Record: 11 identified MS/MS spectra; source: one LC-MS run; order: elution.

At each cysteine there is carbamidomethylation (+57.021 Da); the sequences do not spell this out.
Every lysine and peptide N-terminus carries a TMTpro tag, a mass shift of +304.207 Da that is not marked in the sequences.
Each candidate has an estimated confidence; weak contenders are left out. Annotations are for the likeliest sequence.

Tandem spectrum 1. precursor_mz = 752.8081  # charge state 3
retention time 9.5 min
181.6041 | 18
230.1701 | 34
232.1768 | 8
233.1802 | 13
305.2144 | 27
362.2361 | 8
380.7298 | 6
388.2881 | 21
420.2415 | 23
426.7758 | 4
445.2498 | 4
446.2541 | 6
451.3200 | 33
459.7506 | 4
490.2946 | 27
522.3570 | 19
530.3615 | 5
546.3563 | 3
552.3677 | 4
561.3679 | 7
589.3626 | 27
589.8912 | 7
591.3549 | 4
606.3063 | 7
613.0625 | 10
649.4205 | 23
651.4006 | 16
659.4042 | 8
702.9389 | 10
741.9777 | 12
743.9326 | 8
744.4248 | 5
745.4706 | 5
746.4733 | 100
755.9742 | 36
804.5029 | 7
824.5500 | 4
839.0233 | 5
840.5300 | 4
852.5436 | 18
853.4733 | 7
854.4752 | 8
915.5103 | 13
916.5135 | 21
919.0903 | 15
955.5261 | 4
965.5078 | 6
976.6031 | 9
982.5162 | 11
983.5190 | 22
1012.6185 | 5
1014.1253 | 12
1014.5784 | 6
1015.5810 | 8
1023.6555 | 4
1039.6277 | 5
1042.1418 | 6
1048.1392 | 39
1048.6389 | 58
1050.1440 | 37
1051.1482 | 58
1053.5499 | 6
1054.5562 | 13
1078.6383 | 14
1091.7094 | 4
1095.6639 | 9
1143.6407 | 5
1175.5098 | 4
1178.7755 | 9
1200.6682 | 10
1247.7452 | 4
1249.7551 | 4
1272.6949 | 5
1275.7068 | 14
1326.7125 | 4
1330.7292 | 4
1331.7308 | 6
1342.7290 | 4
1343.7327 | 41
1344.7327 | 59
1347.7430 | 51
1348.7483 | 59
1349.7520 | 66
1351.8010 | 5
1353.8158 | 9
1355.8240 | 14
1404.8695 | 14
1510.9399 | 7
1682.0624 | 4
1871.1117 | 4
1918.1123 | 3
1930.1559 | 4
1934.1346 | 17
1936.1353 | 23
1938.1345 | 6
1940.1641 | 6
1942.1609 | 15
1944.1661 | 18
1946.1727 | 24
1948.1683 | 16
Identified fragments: 451.3200: y1, 552.3677: y2, 649.4205: y3, 746.4733: y4, 1178.7755: y5, 589.8912: y5^2, 1404.8695: y7, 702.9389: y7^2, 919.0903: y8^2, 613.0625: y8^3, 420.2415: b1, 852.5436: b2, 426.7758: b2^2, 1078.6383: b4, 1510.9399: b5, 755.9742: b5^2, 804.5029: b6^2, 824.5500: a2, 659.4042: int(KPE), 1091.7094: int(KPEK), 305.2144: cleaved tag
Top hit: DKPEKPPTK (high)
Chemical formula: C78[13C]28H178N16[15N]8O27
Source protein: Calpastatin (Cast, P51125)

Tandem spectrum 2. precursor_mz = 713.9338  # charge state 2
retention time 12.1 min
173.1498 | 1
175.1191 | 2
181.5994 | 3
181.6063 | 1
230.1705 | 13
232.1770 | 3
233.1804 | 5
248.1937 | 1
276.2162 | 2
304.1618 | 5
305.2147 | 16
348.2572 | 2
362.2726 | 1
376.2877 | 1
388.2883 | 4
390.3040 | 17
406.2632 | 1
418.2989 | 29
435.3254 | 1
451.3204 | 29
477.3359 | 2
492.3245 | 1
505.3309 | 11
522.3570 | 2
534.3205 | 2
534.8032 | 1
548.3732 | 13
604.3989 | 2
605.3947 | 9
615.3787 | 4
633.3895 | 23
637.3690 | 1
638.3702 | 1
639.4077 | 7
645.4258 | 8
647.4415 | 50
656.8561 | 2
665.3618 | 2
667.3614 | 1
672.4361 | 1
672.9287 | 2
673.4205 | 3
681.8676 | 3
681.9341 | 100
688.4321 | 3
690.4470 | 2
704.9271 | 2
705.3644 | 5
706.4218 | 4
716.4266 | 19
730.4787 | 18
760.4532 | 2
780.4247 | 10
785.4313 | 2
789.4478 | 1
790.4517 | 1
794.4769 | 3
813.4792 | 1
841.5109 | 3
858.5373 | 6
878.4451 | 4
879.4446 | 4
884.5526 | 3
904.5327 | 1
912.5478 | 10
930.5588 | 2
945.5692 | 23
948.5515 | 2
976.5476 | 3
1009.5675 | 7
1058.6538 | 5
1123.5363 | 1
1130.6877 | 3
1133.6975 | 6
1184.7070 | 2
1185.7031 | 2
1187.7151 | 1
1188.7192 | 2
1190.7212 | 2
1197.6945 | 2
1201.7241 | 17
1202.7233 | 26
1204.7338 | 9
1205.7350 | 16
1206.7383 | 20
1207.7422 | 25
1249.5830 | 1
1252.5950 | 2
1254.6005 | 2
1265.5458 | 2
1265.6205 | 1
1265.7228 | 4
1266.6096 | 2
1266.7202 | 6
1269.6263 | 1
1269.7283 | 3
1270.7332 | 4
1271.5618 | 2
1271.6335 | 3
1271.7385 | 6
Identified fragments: 451.3204: y1, 647.4415: y3, 794.4769: y4, 1009.5675: y6, 418.2989: b1, 505.3309: b2, 633.3895: b3, 780.4247: b4, 976.5476: b6, 730.4787: y4-CH4SO, 858.5373: y5-CH4SO, 945.5692: y6-CH4SO, 615.3787: b3-H2O, 716.4266: b4-CH4SO, 813.4792: b5-CH4SO, 912.5478: b6-CH4SO, 390.3040: a1, 477.3359: a2, 605.3947: a3, 948.5515: a6, 681.9341: precursor-CH4SO^2, 704.9271: precursor-H2O^2, 305.2147: cleaved tag
Top hit: ISQM(ox)PVK (fairly high)
Chemical formula: C51[13C]14H113N11[15N]4O17S
Source protein: BTB/POZ domain-containing protein KCTD5 (Kctd5, Q8VC57)

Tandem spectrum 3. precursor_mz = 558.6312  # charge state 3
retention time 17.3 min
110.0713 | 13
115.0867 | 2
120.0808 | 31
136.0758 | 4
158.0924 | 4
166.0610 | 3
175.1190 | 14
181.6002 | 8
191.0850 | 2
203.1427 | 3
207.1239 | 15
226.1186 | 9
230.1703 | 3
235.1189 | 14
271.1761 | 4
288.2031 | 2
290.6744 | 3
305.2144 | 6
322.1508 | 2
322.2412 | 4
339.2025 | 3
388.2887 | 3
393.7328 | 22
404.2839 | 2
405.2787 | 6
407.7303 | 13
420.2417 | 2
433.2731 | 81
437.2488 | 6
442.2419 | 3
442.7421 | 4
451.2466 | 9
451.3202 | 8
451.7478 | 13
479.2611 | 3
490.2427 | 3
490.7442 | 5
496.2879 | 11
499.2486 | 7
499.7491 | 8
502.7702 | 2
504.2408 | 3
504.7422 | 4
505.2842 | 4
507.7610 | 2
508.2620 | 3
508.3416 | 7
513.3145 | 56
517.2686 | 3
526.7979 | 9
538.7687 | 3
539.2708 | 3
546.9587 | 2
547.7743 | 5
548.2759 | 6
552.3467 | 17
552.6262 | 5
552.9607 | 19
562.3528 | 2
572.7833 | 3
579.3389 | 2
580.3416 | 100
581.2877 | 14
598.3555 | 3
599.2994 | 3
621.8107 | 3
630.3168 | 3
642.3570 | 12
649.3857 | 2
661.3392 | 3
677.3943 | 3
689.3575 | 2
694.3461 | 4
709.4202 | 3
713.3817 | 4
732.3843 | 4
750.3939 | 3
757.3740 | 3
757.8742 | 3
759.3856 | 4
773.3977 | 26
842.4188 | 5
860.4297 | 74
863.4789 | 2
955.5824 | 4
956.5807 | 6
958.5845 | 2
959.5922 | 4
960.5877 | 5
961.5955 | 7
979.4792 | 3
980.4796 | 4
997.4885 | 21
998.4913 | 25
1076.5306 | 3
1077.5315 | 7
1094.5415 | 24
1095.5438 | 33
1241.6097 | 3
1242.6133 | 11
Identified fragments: 175.1190: y1, 288.2031: y2, 513.3145: y4, 642.3570: y5, 773.3977: y6, 860.4297: y7, 997.4885: y8, 499.2486: y8^2, 1094.5415: y9, 547.7743: y9^2, 1241.6097: y10, 433.2731: b1, 580.3416: b2, 677.3943: b3, 407.7303: b4^2, 451.2466: b5^2, 581.2877: b7^2, 158.0924: y1-NH3, 271.1761: y2-NH3, 496.2879: y4-NH3, 842.4188: y7-H2O, 979.4792: y8-H2O, 490.2427: y8-H2O^2, 1076.5306: y9-H2O, 538.7687: y9-H2O^2, 442.2419: b5-H2O^2, 507.7610: b6-H2O^2, 405.2787: a1, 552.3467: a2, 552.6262: precursor-H2O^3, 207.1239: int(PH-CO), 226.1186: int(PQ), 235.1189: int(PH), 322.1508: int(PHS), 339.2025: int(PQL), 110.0713: immonium H, 120.0808: immonium F, 305.2144: cleaved tag, 499.7491: y8^2 13C, 539.2708: y9-H2O^2 13C, 548.2759: y9^2 13C, 998.4913: y8 13C
Top hit: QFPHSMEPQLR (high)
Chemical formula: C68[13C]7H117N19[15N]2O20S

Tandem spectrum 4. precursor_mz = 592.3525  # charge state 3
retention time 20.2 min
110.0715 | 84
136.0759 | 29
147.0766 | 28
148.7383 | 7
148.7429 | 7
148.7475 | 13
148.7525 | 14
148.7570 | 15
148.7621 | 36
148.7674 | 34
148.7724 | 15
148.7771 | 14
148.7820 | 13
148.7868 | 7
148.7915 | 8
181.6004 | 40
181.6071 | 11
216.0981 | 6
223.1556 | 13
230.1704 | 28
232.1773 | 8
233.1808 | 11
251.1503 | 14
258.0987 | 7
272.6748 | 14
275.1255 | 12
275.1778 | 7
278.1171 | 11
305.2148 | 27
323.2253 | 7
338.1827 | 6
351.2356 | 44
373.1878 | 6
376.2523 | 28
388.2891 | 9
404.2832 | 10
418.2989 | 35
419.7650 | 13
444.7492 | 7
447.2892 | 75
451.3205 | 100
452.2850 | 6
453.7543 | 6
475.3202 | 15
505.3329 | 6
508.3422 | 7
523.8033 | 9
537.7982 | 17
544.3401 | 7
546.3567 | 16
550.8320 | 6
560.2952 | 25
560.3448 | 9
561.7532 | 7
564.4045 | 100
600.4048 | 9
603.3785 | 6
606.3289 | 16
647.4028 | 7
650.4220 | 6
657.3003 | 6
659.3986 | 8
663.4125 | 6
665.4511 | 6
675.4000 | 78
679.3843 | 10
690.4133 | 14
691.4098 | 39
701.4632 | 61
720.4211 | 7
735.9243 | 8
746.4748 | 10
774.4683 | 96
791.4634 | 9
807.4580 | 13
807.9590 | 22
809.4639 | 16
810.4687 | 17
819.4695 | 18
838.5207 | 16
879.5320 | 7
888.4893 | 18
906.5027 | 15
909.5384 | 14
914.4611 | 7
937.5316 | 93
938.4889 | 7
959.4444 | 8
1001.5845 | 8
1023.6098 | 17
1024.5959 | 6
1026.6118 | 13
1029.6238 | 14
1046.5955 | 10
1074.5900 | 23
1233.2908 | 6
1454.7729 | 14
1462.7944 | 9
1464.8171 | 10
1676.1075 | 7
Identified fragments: 451.3205: y1, 564.4045: y2, 701.4632: y3, 351.2356: y3^2, 838.5207: y4, 419.7650: y4^2, 1001.5845: y5, 550.8320: y6^2, 679.3843: y9^2, 418.2989: b1, 475.3202: b2, 546.3567: b3, 675.4000: b4, 774.4683: b5, 937.5316: b6, 1074.5900: b7, 537.7982: b7^2, 606.3289: b8^2, 647.4028: a4, 746.4748: a5, 909.5384: a6, 1046.5955: a7, 223.1556: int(HL-CO), 251.1503: int(HL), 275.1255: int(HH), 110.0715: immonium H, 136.0759: immonium Y, 305.2148: cleaved tag
Top hit: IGAEVYHHLK (high)
Chemical formula: C70[13C]14H133N17[15N]4O20
Source protein: Beta-enolase (Eno3, P21550)

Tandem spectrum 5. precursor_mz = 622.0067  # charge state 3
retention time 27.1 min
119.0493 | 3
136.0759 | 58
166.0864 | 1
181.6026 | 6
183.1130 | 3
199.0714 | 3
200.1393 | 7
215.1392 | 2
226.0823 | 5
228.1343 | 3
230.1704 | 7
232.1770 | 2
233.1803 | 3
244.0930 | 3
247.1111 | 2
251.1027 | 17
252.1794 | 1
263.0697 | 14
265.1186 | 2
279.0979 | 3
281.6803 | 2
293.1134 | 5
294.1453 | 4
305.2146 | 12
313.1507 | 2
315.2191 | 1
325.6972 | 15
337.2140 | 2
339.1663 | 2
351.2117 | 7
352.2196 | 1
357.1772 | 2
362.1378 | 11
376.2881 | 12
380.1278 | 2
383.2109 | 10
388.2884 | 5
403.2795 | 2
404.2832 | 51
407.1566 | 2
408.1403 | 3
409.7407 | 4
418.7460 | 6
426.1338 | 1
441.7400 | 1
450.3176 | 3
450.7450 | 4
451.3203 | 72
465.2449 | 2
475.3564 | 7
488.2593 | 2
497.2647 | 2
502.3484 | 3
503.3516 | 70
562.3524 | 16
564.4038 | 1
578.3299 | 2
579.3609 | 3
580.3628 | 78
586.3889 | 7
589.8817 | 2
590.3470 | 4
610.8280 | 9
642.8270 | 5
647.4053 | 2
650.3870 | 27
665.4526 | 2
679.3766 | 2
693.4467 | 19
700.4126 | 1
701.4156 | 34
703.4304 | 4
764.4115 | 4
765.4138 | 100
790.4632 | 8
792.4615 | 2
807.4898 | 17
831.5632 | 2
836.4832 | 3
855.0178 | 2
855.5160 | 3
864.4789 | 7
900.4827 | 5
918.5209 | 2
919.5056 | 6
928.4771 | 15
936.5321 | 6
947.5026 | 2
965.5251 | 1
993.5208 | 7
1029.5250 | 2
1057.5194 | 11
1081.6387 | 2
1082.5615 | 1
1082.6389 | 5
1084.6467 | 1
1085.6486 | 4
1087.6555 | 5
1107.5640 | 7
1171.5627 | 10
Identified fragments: 451.3203: y1, 580.3628: y2, 693.4467: y3, 807.4898: y4, 936.5321: y5, 404.2832: b1, 503.3516: b2, 650.3870: b3, 765.4138: b4, 928.4771: b5, 1057.5194: b6, 1171.5627: b7, 562.3524: y2-H2O, 281.6803: y2-H2O^2, 790.4632: y4-NH3, 918.5209: y5-H2O, 919.5056: y5-NH3, 1082.5615: y6-NH3, 586.3889: b3-CH4SO, 701.4156: b4-CH4SO, 864.4789: b5-CH4SO, 993.5208: b6-CH4SO, 1107.5640: b7-CH4SO, 376.2881: a1, 475.3564: a2, 900.4827: a5, 1029.5250: a6, 200.1393: int(NL-CO), 226.0823: int(EN-H2O), 228.1343: int(NL), 244.0930: int(EN), 247.1111: int(VM(ox)), 251.1027: int(DY-CO), 263.0697: int(M(ox)D), 265.1186: int(YE-CO), 279.0979: int(DY), 293.1134: int(YE), 339.1663: int(ENL-H2O), 357.1772: int(ENL), 362.1378: int(VM(ox)D), 407.1566: int(YEN), 408.1403: int(DYE), 426.1338: int(M(ox)DY), 136.0759: immonium Y, 305.2146: cleaved tag
Top hit: VVM(ox)DYENLEK (high)
Chemical formula: C70[13C]14H136N14[15N]4O26S

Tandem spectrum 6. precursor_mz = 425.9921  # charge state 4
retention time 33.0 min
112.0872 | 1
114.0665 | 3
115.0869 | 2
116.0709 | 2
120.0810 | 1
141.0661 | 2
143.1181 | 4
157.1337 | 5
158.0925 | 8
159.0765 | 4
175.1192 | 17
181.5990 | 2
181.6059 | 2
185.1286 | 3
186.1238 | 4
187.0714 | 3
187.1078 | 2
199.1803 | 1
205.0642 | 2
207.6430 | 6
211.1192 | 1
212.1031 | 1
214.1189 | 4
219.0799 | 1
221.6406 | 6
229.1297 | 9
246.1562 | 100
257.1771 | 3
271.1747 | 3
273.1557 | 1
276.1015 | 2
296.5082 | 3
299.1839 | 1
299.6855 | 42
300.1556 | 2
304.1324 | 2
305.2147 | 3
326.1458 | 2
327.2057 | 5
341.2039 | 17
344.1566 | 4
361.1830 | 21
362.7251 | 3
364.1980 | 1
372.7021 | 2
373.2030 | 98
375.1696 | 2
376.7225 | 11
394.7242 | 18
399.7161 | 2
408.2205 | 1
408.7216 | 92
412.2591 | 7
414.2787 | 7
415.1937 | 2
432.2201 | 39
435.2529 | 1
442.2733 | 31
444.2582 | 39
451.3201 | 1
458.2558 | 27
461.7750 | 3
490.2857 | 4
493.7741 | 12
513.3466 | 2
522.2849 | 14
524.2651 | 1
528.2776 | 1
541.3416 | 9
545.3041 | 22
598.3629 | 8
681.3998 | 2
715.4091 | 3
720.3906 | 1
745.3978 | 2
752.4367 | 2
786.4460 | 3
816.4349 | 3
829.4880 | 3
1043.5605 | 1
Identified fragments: 175.1192: y1, 246.1562: y2, 361.1830: y3, 432.2201: y4, 545.3041: y5, 273.1557: y5^2, 715.4091: y7, 786.4460: y8, 442.2733: b1, 221.6406: b1^2, 541.3416: b2, 271.1747: b2^2, 598.3629: b3, 299.6855: b3^2, 745.3978: b4, 373.2030: b4^2, 816.4349: b5, 408.7216: b5^2, 458.2558: b6^2, 493.7741: b7^2, 1043.5605: b8, 522.2849: b8^2, 158.0925: y1-NH3, 229.1297: y2-NH3, 344.1566: y3-NH3, 415.1937: y4-NH3, 528.2776: y5-NH3, 681.3998: b4-CH4SO, 364.1980: b4-H2O^2, 752.4367: b5-CH4SO, 399.7161: b5-H2O^2, 414.2787: a1, 513.3466: a2, 157.1337: int(LA-CO), 159.0765: int(AD-CO), 185.1286: int(LA), 187.0714: int(AD), 205.0642: int(GM(ox)), 219.0799: int(M(ox)A), 276.1015: int(GM(ox)A), 300.1556: int(LAD), 304.1324: int(VGM(ox)), 375.1696: int(VGM(ox)A), 112.0872: immonium R-NH3, 305.2147: cleaved tag
Top hit: HVGM(ox)AVAGLLADAR (high)
Chemical formula: C67[13C]7H126N20[15N]2O21S
Source protein: Proteasome subunit alpha type-3 (Psma3, O70435)

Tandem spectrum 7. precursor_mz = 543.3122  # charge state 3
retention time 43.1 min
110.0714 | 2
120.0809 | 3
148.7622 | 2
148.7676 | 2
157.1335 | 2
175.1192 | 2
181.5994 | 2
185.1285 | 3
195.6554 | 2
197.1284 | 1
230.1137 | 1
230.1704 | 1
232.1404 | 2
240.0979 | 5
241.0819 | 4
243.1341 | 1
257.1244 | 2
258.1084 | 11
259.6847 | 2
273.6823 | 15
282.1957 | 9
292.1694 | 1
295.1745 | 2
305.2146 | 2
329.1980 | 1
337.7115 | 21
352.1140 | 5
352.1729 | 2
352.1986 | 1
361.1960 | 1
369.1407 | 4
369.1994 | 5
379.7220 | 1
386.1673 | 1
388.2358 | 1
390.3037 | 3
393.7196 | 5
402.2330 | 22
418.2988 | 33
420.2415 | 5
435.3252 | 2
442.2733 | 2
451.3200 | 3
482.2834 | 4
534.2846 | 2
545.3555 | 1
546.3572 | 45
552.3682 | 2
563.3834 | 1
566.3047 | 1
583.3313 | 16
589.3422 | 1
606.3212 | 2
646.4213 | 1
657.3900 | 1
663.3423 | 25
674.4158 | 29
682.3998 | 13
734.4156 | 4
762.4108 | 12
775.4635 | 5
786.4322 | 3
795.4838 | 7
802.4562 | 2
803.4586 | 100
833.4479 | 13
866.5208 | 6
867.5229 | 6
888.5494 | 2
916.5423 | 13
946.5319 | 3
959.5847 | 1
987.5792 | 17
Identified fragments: 175.1192: y1, 232.1404: y2, 369.1994: y3, 482.2834: y4, 583.3313: y5, 292.1694: y5^2, 682.3998: y6, 795.4838: y7, 866.5208: y8, 420.2415: b1, 606.3212: b2, 663.3423: b3, 762.4108: b4, 833.4479: b5, 946.5319: b6, 352.1729: y3-NH3, 566.3047: y5-NH3, 734.4156: a4, 352.1986: int(TLH), 110.0714: immonium H, 305.2146: cleaved tag, 867.5229: y8 13C
Top hit: DWGVALVTLHGR (high)
Chemical formula: C68[13C]7H119N19[15N]2O19
Source protein: tRNA-dihydrouridine(47) synthase [NAD(P)(+)]-like (Dus3l, Q91XI1)

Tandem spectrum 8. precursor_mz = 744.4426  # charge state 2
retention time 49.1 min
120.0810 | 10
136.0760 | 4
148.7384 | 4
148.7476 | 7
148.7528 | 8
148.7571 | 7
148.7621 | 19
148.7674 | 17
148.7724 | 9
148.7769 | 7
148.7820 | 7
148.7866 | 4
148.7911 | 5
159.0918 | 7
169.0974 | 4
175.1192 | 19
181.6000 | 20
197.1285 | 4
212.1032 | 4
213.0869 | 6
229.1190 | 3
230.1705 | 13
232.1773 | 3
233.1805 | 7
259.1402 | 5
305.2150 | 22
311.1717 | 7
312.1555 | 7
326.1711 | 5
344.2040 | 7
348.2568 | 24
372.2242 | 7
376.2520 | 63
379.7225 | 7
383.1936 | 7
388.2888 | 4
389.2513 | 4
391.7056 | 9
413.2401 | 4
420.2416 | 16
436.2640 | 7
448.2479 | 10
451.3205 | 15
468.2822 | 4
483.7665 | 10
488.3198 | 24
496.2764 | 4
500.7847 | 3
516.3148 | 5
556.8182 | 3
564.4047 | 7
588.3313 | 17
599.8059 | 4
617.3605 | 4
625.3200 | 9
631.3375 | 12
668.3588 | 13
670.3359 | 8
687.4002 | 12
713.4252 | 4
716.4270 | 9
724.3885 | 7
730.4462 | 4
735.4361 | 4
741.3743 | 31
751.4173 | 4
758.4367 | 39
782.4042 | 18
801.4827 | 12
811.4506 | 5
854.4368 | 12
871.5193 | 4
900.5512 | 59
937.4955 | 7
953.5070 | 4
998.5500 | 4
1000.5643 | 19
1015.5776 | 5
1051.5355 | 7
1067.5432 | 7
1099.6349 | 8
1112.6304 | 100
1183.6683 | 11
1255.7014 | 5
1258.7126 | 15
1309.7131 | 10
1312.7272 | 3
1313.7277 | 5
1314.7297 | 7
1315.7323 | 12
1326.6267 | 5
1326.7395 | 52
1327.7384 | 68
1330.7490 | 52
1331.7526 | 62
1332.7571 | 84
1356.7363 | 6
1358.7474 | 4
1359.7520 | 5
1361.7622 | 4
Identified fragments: 175.1192: y1, 389.2513: y3, 488.3198: y4, 617.3605: y5, 730.4462: y6, 801.4827: y7, 900.5512: y8, 1015.5776: y9, 1112.6304: y10, 556.8182: y10^2, 376.2520: b1, 588.3313: b3, 687.4002: b4, 758.4367: b5, 871.5193: b6, 1000.5643: b7, 1099.6349: b8, 259.1402: y2-NH3, 372.2242: y3-NH3, 713.4252: y6-NH3, 998.5500: y9-NH3, 348.2568: a1, 735.4361: precursor-H2O^2, 312.1555: int(PDV), 383.1936: int(PDVA), 413.2401: int(VAIE), 496.2764: int(PDVAI), 625.3200: int(PDVAIE), 305.2150: cleaved tag
Top hit: APDVAIEVLTR (high)
Chemical formula: C60[13C]7H115N15[15N]2O20
Source protein: Homeobox protein cut-like 1 (Cux1, P53564)

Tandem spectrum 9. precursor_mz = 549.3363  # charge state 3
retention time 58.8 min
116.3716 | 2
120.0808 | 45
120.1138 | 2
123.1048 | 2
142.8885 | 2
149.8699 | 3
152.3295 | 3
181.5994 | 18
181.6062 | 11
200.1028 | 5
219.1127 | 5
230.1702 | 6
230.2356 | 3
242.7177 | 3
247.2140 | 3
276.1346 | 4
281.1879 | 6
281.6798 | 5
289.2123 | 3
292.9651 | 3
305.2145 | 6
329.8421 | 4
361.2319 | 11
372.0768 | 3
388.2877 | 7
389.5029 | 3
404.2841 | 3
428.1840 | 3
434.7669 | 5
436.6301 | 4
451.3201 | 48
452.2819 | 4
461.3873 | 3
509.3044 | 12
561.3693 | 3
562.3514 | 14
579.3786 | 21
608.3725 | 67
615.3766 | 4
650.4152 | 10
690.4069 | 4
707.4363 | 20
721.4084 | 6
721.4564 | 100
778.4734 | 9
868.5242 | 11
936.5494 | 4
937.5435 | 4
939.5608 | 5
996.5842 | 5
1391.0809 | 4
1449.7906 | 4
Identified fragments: 451.3201: y1, 579.3786: y2, 650.4152: y3, 707.4363: y4, 778.4734: y5, 452.2819: b1, 509.3044: b2, 608.3725: b3, 721.4564: b4, 868.5242: b5, 939.5608: b6, 996.5842: b7, 561.3693: y2-H2O, 562.3514: y2-NH3, 281.6798: y2-NH3^2, 690.4069: y4-NH3, 200.1028: int(AQ), 219.1127: int(FA), 276.1346: int(FAG), 120.0808: immonium F, 305.2145: cleaved tag
Top hit: FGVIFAGAQK (high)
Chemical formula: C66[13C]14H126N14[15N]4O18
Source protein: Phosphoserine aminotransferase (Psat1, Q99K85)

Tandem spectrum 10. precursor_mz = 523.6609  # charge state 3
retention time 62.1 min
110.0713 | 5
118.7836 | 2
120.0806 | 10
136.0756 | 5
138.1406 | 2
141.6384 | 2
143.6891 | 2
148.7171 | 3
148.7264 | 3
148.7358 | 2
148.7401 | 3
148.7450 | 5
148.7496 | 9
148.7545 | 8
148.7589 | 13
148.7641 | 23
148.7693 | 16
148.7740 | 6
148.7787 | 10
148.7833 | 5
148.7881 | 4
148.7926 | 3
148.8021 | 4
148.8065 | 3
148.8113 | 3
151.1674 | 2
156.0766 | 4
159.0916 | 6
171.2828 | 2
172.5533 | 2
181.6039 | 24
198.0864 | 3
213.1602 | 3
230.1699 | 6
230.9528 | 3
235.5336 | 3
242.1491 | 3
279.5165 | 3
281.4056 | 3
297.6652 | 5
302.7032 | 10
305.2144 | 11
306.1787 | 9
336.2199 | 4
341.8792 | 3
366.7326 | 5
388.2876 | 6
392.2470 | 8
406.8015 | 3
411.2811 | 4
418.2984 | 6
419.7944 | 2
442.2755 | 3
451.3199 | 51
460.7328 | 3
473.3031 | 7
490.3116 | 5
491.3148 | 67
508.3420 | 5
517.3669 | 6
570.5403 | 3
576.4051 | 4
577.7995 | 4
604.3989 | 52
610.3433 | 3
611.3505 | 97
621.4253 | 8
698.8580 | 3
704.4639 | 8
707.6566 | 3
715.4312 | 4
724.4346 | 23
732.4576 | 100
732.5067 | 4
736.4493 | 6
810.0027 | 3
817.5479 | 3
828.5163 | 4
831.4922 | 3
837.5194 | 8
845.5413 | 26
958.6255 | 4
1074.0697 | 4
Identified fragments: 451.3199: y1, 611.3505: y2, 306.1787: y2^2, 724.4346: y3, 837.5194: y4, 392.2470: b1, 491.3148: b2, 604.3989: b3, 732.4576: b4, 845.5413: b5, 958.6255: b6, 297.6652: y2-NH3^2, 473.3031: b2-H2O, 715.4312: b4-NH3, 828.5163: b5-NH3, 576.4051: a3, 704.4639: a4, 817.5479: a5, 213.1602: int(VL), 242.1491: int(LQ), 305.2144: cleaved tag
Top hit: SVLQLLCK (high)
Chemical formula: C58[13C]14H127N13[15N]4O18S
Source protein: DNA helicase B (Helb, Q6NVF4)

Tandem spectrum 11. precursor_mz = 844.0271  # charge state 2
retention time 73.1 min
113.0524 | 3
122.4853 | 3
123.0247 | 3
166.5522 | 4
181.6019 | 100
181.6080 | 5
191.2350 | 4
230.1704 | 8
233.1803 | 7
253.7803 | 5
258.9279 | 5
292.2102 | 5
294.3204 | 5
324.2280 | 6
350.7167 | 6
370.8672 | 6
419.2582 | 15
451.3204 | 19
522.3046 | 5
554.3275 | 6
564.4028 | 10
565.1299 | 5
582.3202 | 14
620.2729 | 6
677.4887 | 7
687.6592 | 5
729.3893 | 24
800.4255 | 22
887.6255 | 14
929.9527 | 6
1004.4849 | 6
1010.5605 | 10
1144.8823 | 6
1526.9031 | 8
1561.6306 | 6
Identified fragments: 451.3204: y1, 564.4028: y2, 677.4887: y3, 887.6255: y5, 419.2582: b1, 582.3202: b2, 729.3893: b3, 800.4255: b4, 1010.5605: b6, 554.3275: a2, 324.2280: int(PLL)
Top hit: NYFAPLLLK (high)
Chemical formula: C70[13C]14H133N13[15N]4O18
Source protein: NPC intracellular cholesterol transporter 1 (Npc1, O35604)

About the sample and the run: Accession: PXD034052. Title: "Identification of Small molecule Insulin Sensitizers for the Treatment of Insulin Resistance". Biological source: Mus musculus. The study develops a luminescence-based high-throughput assay for GLUT4 translocation and identifies a small-molecule insulin sensitizer that acts through Unc119 proteins, independently of PPAR. Proteomics samples were TMTpro 16-plex labelled, pooled and fractionated, so each run holds a mix of conditions. Conditions of this sample: multiplex: pooled TMTpro-16plex channels of mixed experimental conditions. The protease here was trypsin. Spectra from Orbitrap Eclipse, fragmentation method HCD.